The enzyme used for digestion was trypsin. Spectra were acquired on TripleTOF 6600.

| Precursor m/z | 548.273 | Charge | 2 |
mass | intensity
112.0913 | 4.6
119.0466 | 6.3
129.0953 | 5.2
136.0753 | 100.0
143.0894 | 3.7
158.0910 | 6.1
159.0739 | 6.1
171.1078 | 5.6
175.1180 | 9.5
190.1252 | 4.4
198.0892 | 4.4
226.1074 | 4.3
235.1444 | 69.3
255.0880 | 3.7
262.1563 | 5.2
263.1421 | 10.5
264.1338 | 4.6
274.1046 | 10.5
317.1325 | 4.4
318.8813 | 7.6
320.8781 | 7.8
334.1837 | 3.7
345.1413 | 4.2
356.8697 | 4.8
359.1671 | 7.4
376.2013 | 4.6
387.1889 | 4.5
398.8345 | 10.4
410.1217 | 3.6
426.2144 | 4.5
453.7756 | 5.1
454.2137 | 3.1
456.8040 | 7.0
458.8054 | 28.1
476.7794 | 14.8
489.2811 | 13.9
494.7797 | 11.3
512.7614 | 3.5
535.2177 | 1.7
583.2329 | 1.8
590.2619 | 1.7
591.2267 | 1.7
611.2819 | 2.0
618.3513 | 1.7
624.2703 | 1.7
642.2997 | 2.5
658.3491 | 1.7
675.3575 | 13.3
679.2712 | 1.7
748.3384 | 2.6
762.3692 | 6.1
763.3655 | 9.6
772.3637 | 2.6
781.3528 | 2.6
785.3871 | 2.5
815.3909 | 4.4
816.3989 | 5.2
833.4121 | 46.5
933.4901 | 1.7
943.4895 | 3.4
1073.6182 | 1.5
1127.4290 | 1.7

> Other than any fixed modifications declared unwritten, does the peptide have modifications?
No, none to report.

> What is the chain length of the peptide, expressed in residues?
Residue count: 10.

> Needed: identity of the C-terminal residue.
It is arginine (R).

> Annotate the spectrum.
ion	m/z
y1	175.12
y3	376.20
y4	489.28
y7	762.37
y8	833.41
b2	263.14
y1-NH3	158.09
y3-NH3	359.17
y8-H2O	815.39
b8-H2O	816.40
a2	235.14
SGE internal	274.10
ASGE internal	345.14
SGEL internal	387.19
immonium Y	136.08

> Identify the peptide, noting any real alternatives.
  YVASGELNSR, probability 99%